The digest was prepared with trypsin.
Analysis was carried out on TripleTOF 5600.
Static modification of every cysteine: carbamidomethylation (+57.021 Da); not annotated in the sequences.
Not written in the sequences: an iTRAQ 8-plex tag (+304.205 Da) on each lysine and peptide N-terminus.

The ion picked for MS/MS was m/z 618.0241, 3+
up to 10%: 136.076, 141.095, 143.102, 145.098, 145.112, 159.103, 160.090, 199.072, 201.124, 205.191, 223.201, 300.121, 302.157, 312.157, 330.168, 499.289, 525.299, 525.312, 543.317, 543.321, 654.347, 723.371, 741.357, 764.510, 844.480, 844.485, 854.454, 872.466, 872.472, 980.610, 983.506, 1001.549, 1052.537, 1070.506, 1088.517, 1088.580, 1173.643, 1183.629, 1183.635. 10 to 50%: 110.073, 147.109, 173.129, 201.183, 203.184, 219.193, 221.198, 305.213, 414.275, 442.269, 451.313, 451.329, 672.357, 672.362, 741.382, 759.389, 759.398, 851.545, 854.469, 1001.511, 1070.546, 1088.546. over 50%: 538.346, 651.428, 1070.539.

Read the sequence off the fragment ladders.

From precursor m/z 618.0241 and charge 3+, the neutral mass comes to 1851.050 Da.

y series, reading in from the C-terminus, initial value water plus a proton (19.018):
y1 451.313: +432.295 = K(+304.21)
y2 538.346: +87.033 = S
y3 651.428: +113.082 = L/I
y4 764.510: +113.082 = L/I
y5 851.545: +87.035 = S
Difference between MH+ and the last y ion: 1000.51 = residues not identified by this step

b-ion ladder, read starting at the N-terminus, from a single proton (1.007):
b1 442.269: +441.262 = H with the terminal +304.21
b2 543.321: +101.052 = T
b3 672.362: +129.041 = E
b4 759.398: +87.036 = S
b5 872.472: +113.074 = L/I
b6 1001.511: +129.039 = E
b7 1088.546: +87.035 = S

For the matched peptide, HTESLESLLSK, the calculated mass is 1851.056 Da. The mass differences alone cannot distinguish L from I.

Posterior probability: 99%
Explained peaks: y(1) at 451.313; y(2) at 538.346; y(3) at 651.428; y(4) at 764.510; y(5) at 851.545; b(1) at 442.269; b(2) at 543.321; b(3) at 672.362; b(4) at 759.398; b(5) at 872.472; b(6) at 1001.511; b(7) at 1088.546; b(2)-H2O at 525.312; b(3)-H2O at 654.347; b(4)-H2O at 741.382; b(5)-H2O at 854.469; b(6)-H2O at 983.506; b(7)-H2O at 1070.539; b(8)-H2O at 1183.629; a(1) at 414.275; a(5) at 844.480; SL-CO internal at 173.129; SL internal at 201.124; immonium H at 110.073; tag ion at 305.213